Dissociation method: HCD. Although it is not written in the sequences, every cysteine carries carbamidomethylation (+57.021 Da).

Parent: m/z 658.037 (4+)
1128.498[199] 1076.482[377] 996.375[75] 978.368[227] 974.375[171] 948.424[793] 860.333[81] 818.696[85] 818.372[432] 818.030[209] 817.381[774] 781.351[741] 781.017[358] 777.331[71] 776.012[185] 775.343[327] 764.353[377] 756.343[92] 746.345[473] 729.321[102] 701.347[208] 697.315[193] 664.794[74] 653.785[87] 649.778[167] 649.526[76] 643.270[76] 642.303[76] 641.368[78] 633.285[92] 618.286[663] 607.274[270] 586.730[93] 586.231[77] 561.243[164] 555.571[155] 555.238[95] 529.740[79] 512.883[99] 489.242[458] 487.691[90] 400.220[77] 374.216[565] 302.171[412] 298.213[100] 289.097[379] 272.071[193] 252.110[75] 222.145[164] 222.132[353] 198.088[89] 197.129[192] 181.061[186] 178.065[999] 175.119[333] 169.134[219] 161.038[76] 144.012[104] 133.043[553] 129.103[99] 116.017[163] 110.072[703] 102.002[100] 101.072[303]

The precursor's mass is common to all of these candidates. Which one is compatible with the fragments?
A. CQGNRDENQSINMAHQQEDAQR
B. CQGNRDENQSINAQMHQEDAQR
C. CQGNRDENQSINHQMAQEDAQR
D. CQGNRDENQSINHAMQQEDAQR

Option: C; peptide: CQGNRDENQSINHQMAQEDAQR.

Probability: 0.99
Annotation: immonium Q at 101.072, immonium H at 110.072, a1 at 133.043, y1 at 175.119, int(NH) at 252.110, b2-NH3 at 272.071, b2 at 289.097, y3 at 374.216, b8++ at 487.691, y4 at 489.242, y9-H2O++ at 529.740, b14+++ at 561.243, b10-H2O++ at 586.231, b10-NH3++ at 586.730, y10++ at 607.274, y5 at 618.286, b11-NH3++ at 643.270, precursor-NH3++++ at 653.785, y6-NH3 at 729.321, y6 at 746.345, y13++ at 764.353, b13++ at 777.331, y20+++ at 781.017, y20+++ isotope at 781.351, y7 at 817.381, b7 at 860.333, y8 at 948.424, b8 at 974.375, y9 at 1076.482